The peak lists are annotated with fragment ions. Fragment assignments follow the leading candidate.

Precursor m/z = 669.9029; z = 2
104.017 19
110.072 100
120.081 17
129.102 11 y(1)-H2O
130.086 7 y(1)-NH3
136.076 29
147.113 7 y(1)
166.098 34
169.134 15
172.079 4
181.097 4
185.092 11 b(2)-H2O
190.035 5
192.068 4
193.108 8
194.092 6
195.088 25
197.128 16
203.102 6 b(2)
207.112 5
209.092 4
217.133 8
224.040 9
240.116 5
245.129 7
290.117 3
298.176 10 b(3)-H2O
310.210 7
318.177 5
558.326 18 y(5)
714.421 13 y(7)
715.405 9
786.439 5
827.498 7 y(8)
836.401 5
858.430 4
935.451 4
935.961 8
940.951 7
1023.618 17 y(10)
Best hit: TTLPVIGVPVQSK [secure]
Modified residues: none | Mass error: -0.5 ppm | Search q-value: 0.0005 | Protein: N5-carboxyaminoimidazole ribonucleotide mutase (purE, P12044)

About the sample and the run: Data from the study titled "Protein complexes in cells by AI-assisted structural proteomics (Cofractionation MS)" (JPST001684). Derived from Bacillus subtilis subsp. subtilis str. 168. The sample: strain: 168. Digestion protease: trypsin. Acquisition was done on Q Exactive.